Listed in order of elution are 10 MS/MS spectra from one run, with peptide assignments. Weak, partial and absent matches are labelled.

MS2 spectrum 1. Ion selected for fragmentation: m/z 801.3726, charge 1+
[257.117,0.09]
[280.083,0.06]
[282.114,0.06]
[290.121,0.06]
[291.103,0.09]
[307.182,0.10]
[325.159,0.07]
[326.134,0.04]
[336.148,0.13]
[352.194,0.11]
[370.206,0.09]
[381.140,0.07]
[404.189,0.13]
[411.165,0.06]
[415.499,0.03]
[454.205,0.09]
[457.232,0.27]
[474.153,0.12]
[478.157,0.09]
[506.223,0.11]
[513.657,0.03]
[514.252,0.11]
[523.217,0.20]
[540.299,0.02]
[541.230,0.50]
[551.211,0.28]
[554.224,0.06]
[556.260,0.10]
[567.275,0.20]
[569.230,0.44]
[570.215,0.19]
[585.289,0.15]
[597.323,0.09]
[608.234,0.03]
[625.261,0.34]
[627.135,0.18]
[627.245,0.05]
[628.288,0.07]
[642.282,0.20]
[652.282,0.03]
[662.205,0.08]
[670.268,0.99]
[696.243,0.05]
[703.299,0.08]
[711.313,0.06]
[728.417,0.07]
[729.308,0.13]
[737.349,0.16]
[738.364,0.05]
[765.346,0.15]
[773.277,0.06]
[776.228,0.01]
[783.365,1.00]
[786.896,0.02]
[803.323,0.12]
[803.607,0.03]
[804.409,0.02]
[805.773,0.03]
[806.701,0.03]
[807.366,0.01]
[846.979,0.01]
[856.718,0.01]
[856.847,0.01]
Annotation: 370.206 y(3) +HTI, 457.232 y(4) +S, 514.252 y(5) +G, 585.289 y(6) +A, 569.230 b(6), 670.268 b(7) +T, 352.194 y(3)-H2O, 567.275 y(6)-H2O, 551.211 b(6)-H2O, 541.230 a(6), 642.282 a(7), 282.114 internal-GSH
Top hit: SEAGSHTI
Posterior probability: 0.45
Close rivals: SEAGSHTL - 0.45
The I/L forms fit the peaks equally well.
Observed mass: 800.365 Da

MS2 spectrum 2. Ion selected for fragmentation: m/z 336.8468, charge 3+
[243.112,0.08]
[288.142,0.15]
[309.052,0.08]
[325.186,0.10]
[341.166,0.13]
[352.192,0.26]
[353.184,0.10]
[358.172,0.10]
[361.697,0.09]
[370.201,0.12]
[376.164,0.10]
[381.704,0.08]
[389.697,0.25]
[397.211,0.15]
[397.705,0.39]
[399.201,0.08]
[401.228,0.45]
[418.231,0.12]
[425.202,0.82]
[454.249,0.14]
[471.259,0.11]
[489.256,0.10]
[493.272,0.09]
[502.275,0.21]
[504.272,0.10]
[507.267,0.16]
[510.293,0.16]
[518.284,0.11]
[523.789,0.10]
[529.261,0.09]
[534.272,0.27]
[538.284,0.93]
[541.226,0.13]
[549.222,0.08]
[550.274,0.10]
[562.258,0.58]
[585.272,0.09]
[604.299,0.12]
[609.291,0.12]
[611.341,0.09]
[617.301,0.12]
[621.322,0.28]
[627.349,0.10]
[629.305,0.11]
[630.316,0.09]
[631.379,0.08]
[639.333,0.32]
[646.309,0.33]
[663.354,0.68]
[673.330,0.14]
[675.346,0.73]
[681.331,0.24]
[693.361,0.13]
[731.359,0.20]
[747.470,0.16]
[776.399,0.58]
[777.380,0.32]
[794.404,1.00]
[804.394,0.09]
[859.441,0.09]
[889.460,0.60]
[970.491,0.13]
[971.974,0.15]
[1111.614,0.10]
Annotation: 370.201 y(3) +HTL, 507.267 y(4) +H, 663.354 y(5) +R, 794.404 y(6) +M, 397.705 y(6)++, 454.249 y(7)++ +I, 502.275 b(4), 639.333 b(5) +H, 776.399 b(6) +H, 352.192 y(3)-H2O, 489.256 y(4)-H2O, 777.380 y(6)-NH3, 889.460 y(7)-H2O, 621.322 b(5)-H2O, 859.441 b(7)-H2O, 611.341 a(5), 376.164 internal-HHT, 401.228 internal-IMR, 425.202 internal-MRH, 538.284 internal-IMRH, 562.258 internal-MRHH
Top hit: TIMRHHTL
Posterior probability: 0.95
Modifications: none
Elemental formula: C43H73N15O11S
Share of listed intensity explained: 57%
Bond coverage: 6 of 7
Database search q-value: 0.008
Taxon: Homo sapiens
Observed mass: 1007.519 Da

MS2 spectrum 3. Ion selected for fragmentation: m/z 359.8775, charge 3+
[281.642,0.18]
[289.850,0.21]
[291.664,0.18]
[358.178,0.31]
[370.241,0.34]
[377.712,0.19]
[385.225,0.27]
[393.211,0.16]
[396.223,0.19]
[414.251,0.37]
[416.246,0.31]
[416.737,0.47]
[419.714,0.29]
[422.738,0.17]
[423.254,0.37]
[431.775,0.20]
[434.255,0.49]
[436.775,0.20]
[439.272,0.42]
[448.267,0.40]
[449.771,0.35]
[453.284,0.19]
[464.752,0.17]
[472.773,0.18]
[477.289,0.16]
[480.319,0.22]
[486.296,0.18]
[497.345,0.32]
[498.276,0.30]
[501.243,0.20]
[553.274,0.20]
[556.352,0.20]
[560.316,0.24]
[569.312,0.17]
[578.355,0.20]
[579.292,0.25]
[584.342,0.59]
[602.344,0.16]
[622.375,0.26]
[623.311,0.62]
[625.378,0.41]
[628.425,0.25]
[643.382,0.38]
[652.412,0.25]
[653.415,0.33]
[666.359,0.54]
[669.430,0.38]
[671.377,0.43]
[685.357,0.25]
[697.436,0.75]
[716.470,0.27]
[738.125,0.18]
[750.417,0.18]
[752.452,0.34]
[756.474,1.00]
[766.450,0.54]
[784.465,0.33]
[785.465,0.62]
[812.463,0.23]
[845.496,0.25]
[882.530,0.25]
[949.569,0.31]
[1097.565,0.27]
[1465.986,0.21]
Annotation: no assignments
Top hit: unassigned
Observed mass: 1076.611 Da

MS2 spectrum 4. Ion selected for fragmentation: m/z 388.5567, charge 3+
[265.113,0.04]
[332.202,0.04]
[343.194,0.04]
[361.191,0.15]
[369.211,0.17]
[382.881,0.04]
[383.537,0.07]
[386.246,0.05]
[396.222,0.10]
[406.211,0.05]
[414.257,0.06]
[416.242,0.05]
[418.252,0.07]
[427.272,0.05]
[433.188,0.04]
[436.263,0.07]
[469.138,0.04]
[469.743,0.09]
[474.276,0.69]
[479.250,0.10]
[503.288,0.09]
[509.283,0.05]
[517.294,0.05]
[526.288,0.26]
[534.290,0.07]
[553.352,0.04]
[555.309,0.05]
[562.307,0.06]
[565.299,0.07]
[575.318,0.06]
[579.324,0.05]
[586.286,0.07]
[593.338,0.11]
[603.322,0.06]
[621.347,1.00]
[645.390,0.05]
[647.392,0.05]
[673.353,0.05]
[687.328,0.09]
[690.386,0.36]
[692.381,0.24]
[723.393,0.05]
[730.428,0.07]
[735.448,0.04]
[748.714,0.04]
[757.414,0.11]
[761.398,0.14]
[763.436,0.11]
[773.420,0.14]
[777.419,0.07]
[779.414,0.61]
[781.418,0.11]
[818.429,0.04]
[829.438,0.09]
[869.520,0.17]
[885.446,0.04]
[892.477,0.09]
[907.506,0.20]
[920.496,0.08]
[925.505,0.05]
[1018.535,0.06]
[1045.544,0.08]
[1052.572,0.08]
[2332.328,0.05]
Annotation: 361.191 y(2) +RW, 474.276 y(3) +I, 621.347 y(4) +F, 692.381 y(5) +A, 779.414 y(6) +S, 907.506 y(7) +K, 690.386 b(6), 761.398 y(6)-H2O, 1018.535 y(8)-NH3, 509.283 y(8)-H2O++, 526.288 b(5)-NH3, 673.353 b(6)-NH3, 382.881 prec-NH3+++
Top hit: KQKSAFIRW
Posterior probability: 0.98
Modifications: none
Elemental formula: C55H86N16O12
Share of listed intensity explained: 52%
Bond coverage: 6 of 8
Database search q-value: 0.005
Taxon: Homo sapiens
Observed mass: 1162.648 Da

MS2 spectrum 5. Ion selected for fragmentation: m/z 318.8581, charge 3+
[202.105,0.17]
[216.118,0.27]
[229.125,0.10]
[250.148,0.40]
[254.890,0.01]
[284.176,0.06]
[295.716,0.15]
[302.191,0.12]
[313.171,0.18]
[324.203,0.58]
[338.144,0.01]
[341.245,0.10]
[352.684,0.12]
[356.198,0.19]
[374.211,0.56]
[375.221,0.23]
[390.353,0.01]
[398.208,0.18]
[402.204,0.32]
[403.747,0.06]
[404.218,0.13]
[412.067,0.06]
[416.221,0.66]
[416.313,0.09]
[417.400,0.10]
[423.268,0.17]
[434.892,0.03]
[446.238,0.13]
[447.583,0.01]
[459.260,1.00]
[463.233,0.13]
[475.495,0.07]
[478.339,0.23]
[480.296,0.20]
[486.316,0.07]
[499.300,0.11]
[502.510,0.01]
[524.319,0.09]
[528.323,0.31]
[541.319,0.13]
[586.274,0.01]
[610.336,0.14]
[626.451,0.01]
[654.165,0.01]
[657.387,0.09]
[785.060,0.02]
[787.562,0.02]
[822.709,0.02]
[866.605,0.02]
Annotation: no assignments
Top hit: unassigned
Observed mass: 953.552 Da

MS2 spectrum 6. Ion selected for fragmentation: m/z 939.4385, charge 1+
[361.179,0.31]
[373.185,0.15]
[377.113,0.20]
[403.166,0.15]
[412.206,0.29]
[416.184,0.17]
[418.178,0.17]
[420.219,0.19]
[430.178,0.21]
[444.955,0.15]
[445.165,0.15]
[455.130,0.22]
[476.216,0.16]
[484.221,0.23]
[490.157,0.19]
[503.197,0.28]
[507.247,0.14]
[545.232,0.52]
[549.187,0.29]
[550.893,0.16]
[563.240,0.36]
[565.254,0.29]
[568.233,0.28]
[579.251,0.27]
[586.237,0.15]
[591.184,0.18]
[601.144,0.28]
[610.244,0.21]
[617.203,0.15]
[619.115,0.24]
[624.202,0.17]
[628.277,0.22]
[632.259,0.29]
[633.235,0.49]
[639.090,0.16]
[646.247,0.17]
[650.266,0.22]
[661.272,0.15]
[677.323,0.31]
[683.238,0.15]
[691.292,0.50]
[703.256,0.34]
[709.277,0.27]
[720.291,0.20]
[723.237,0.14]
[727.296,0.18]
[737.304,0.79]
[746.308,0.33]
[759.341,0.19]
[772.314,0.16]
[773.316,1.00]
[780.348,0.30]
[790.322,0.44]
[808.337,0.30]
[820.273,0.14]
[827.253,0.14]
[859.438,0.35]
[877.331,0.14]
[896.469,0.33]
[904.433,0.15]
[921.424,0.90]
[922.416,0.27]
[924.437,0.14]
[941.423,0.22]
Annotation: 579.251 y(6), 361.179 b(3) +FNV, 563.240 b(5) +SD, 650.266 b(6) +S, 737.304 b(7) +S, 808.337 b(8) +A, 545.232 b(5)-H2O, 632.259 b(6)-H2O, 633.235 b(6)-NH3, 720.291 b(7)-NH3, 790.322 b(8)-H2O, 780.348 a(8), 921.424 prec-H2O, 922.416 prec-NH3
Top hit: FNVSDSSAL
Posterior probability: 0.95
Modifications: none
Elemental formula: C40H62N10O16
Share of listed intensity explained: 33%
Bond coverage: 5 of 8
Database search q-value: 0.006
Taxon: Homo sapiens
Observed mass: 938.431 Da

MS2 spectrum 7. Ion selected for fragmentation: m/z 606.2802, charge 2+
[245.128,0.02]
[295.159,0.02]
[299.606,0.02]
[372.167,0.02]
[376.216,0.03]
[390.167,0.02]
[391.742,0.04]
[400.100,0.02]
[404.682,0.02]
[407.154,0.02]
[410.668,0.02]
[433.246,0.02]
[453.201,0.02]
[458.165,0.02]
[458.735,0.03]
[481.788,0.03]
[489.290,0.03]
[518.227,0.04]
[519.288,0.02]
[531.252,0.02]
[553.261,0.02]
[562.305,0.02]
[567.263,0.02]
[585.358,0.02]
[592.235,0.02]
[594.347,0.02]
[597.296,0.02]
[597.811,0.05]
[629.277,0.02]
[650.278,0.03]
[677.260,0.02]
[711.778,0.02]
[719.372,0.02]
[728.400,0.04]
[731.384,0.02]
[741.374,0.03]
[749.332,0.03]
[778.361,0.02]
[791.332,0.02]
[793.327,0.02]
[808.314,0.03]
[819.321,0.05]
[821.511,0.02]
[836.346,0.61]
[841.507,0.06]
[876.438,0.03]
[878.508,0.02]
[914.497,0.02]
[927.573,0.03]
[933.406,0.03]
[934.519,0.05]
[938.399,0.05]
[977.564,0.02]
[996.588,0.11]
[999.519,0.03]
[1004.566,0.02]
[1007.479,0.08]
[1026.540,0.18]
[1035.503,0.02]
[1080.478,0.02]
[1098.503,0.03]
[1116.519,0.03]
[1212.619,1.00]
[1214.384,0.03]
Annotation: no assignments
Top hit: unknown
Observed mass: 1210.546 Da

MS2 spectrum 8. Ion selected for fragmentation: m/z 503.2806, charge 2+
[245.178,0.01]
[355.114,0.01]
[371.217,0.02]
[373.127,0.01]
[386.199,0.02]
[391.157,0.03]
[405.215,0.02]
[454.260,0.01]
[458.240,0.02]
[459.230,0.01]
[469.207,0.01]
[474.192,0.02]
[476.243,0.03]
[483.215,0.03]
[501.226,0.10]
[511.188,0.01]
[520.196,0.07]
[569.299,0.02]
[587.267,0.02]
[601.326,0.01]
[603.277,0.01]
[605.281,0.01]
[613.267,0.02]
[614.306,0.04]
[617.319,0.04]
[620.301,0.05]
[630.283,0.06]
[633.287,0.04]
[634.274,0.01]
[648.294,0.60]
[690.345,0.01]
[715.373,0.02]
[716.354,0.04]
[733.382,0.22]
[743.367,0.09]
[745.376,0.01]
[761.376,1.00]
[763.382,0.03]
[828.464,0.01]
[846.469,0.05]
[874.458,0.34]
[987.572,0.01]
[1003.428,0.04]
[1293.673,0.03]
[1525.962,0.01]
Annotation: 386.199 b(4), 501.226 b(5) +D, 648.294 b(6) +F, 761.376 b(7) +I, 874.458 b(8) +L, 483.215 b(5)-H2O, 630.283 b(6)-H2O, 743.367 b(7)-H2O, 620.301 a(6), 733.382 a(7), 846.469 a(8), 373.127 internal-EGAD, 391.157 internal-GADF
Top hit: KEGADFILL
Posterior probability: 0.90
Modifications: none
Elemental formula: C47H76N10O14
Share of listed intensity explained: 79%
Bond coverage: 5 of 8
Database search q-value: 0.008
Taxon: Homo sapiens
Observed mass: 1004.547 Da

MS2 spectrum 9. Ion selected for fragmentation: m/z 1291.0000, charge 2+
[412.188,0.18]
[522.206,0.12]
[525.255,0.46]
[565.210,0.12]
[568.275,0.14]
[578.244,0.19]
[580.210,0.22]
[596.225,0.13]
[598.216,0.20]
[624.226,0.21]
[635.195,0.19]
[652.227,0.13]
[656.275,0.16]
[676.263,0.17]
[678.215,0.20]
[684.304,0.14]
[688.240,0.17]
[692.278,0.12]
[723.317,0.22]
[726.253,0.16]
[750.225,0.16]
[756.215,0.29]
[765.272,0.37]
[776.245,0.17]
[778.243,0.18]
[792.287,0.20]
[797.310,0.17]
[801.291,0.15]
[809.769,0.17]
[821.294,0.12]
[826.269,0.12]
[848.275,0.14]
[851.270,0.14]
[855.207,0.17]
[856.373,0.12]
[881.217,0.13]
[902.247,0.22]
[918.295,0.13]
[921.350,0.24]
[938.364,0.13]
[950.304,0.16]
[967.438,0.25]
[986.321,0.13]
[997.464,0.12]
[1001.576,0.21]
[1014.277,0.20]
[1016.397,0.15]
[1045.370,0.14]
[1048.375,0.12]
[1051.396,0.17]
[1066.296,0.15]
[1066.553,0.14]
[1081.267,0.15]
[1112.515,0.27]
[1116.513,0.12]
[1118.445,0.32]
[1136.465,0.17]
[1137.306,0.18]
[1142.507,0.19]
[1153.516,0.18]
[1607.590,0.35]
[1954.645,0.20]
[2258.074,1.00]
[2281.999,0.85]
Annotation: no assignments
Top hit: unidentified
Observed mass: 2579.985 Da

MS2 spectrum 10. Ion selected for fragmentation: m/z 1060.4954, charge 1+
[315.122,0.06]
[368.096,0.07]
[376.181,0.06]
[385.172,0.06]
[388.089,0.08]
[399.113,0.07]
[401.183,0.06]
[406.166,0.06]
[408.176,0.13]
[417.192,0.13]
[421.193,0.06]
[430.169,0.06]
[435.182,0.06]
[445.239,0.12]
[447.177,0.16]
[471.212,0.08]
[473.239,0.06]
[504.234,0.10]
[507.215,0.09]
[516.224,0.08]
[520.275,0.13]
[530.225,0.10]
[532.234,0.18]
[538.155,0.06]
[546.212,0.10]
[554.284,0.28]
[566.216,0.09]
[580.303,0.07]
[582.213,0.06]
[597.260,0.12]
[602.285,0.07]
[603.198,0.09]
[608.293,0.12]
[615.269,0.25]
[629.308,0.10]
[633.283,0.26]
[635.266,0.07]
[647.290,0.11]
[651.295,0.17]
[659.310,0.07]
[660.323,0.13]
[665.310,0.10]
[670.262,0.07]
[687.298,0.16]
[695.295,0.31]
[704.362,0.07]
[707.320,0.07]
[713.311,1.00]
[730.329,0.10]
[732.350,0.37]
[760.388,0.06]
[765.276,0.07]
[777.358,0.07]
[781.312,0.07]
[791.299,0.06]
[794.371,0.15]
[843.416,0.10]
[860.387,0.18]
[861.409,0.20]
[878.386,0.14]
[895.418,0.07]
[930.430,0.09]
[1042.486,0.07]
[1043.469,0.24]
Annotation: 713.311 y(6), 860.387 y(7) +F, 445.239 b(4), 608.293 b(5) +Y, 665.310 b(6) +G, 794.371 b(7) +E, 895.418 b(8) +T, 435.182 y(4)-H2O, 695.295 y(6)-H2O, 580.303 a(5), 1042.486 prec-H2O, 1043.469 prec-NH3
Top hit: SIFPYGETF
Posterior probability: 0.98
Modifications: none
Elemental formula: C52H69N9O15
Share of listed intensity explained: 31%
Bond coverage: 7 of 8
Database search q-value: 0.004
Taxon: Homo sapiens
Observed mass: 1059.488 Da

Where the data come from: The sample originates from Homo sapiens. Conditions of this sample: material: pleural effusion cells; clinical group: epithelioid malignant pleural mesothelioma; extract: HLA class I peptides (W6/32 immunoprecipitation). Keep in mind that nobody digested this sample with a protease before measuring it. Note that the instrument was Bruker Daltonics timsTOF series.